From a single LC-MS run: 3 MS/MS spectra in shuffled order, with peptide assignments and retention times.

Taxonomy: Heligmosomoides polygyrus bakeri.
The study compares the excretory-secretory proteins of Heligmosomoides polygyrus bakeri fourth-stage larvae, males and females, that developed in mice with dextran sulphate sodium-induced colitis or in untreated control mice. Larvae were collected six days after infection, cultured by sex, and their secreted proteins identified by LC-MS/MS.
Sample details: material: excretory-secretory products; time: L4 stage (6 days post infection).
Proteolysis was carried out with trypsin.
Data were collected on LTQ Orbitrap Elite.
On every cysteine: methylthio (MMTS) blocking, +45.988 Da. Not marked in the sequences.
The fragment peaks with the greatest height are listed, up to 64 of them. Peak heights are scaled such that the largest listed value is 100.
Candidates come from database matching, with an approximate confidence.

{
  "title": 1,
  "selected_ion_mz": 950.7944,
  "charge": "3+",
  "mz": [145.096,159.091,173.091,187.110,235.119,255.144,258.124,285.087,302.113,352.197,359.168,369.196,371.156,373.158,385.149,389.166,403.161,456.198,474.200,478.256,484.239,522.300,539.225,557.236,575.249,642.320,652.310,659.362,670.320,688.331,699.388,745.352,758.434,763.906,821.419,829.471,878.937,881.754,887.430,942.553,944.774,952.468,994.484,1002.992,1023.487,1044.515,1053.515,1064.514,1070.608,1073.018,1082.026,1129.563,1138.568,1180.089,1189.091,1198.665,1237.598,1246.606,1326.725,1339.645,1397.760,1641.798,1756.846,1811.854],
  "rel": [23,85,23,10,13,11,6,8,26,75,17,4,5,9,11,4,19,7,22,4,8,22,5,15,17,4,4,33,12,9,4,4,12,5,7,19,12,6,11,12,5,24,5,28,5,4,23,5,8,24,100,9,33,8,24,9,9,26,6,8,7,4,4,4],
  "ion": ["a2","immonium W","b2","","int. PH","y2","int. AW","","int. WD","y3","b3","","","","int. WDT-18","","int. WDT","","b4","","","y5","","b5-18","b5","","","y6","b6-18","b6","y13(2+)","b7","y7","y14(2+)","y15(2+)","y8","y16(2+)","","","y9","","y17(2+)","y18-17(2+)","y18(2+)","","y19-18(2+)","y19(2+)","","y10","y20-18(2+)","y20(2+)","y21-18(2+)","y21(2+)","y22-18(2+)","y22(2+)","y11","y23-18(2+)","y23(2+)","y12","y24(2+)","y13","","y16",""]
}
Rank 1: TAWDTLGTTFN(+0.98)DEAQQQLAVHGLPHV (confident)
tR = 143.2 min

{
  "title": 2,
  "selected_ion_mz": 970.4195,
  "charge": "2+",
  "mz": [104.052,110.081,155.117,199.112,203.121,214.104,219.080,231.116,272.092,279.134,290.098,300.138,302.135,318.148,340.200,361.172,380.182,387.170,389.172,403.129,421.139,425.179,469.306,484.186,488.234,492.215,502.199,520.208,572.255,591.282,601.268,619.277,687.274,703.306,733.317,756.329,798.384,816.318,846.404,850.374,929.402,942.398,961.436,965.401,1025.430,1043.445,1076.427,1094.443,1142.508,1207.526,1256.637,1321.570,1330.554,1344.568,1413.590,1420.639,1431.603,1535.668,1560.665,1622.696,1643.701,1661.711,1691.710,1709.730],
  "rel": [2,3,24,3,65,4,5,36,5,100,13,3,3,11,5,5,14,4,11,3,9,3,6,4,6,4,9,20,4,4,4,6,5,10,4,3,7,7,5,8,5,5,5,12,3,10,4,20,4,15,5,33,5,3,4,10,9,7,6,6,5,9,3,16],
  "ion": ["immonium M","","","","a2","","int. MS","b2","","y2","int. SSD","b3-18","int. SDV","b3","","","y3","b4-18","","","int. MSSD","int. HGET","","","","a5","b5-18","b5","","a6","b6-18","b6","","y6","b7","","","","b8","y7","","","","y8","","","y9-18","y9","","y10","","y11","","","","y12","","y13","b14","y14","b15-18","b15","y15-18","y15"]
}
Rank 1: VMSSDVNLEDFHGETPY (confident)
tR = 98.5 min

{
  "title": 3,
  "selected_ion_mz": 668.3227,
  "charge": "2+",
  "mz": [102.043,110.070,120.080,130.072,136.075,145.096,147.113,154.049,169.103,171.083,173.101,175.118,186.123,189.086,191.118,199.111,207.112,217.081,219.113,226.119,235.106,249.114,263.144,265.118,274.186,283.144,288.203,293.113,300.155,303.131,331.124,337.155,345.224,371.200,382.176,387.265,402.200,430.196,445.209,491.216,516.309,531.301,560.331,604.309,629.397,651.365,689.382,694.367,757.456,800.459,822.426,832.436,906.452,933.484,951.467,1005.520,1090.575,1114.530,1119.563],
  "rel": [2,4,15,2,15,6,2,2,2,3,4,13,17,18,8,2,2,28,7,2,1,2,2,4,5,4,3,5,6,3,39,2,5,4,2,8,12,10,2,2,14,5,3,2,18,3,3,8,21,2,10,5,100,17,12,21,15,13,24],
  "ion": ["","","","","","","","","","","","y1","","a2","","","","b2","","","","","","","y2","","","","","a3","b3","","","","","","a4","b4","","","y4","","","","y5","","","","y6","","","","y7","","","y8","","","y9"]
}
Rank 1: SENVCQLELVR (confident)
tR = 107.4 min